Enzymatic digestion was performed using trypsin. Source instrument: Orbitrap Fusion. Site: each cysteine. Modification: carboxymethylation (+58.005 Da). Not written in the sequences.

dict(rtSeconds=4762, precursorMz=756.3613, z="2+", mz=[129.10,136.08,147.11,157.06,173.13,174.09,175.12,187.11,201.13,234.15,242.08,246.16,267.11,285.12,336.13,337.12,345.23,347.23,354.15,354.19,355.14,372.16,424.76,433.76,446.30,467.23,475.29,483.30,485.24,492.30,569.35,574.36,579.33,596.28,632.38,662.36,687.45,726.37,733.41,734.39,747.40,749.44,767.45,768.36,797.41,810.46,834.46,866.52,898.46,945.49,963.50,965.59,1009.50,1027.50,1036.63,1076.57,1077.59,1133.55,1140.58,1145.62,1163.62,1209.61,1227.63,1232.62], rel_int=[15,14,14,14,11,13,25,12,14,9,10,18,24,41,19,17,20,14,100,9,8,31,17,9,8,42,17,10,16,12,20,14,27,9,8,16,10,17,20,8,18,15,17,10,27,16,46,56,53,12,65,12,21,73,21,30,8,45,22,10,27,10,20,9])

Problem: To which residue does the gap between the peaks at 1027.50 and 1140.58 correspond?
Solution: The two peaks differ by 113.08; this matches leucine or isoleucine (L/I), residue mass 113.08.

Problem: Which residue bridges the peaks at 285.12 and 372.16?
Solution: The separation is 87.04, consistent with serine (S) at residue mass 87.03.

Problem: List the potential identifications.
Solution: (+27.99)-QQSLETAM(+15.99)SFVAR [probable]

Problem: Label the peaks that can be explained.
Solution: {"b3-H2O+": 354.15, "y9+": 1027.50, "y9-CH4SO+": 963.50, "y8+": 898.46, "y8-CH4SO+": 834.46, "b4-H2O+": 467.23, "b2+": 285.12, "b3+": 372.16, "y11-CH4SO+": 1163.62, "y7+": 797.41, "y5+": 579.33, "y1+": 175.12, "b2-H2O+": 267.11, "y10+": 1140.58, "y9-H2O+": 1009.50, "y11+": 1227.63, "y3+": 345.23, "y7-CH4SO+": 733.41, "y2+": 246.16, "y6+": 726.37, "b4+": 485.24, "int. SL": 201.13, "b1+": 157.06, "y4+": 492.30, "int. SL-CO": 173.13, "y11-H2O+": 1209.61, "b7-H2O+": 768.36, "b5-H2O+": 596.28}

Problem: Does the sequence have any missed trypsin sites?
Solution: No site was missed.

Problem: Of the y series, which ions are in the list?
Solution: y1, y2, y3, y4, y5, y6, y7, y8, y9, y10 and y11.